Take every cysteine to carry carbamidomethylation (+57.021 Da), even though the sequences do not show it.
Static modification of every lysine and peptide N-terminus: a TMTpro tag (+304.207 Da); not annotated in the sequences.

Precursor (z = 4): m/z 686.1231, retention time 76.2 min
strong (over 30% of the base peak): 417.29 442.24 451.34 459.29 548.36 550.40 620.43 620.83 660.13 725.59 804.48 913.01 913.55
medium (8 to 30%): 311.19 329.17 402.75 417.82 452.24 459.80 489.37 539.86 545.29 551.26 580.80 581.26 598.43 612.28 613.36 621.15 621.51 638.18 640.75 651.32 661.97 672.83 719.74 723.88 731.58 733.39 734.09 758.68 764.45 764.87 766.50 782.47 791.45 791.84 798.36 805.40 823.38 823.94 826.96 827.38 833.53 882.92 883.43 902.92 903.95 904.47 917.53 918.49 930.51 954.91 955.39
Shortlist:
1) VDVDALDGADTSSITGSPSVVK, secure
Modified residues: only the fixed ones | Molecular formula: C105[13C]14H199N25[15N]4O43 | Precursor mass error: +0.2 ppm | Protein match: Oligopeptide ABC transporter, periplasmic oligopeptide-binding protein OppA (KY5_5630, A0A291QGG7) | Position in protein: 445-466 | Protein's organism: Streptomyces formicae | Observed mass: 2740.463 Da | Residues whose order the peaks leave open: V1-D4, D7-G8, T11-T15, G16-S17, P18-V20
Ion assignments: 417.29: y5 2+; 451.34: y1; 452.24: y1 isotope; 550.40: y2; 551.26: y2 isotope; 733.39: b4; 734.09: y12 2+; 791.45: y13 2+; 804.48: b5; 805.40: b5 isotope; 826.96: y14 2+; 833.53: y5; 882.92: b15 2+; 913.01: y16 2+; 917.53: b6; 918.49: b6 isotope; 954.91: b17 2+

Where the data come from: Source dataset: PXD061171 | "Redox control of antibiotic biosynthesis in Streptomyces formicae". Taxon: Streptomyces formicae. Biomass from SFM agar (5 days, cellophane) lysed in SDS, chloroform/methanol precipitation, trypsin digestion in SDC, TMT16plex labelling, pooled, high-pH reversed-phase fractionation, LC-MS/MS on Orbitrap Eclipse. Recorded for this sample: material: whole-cell biomass; medium: SFM agar; time: 5 days growth. The peptides come from proteins digested with trypsin. Data were collected with CID fragmentation on Orbitrap Eclipse. MS2 resolution: low (0.5 m/z tolerance).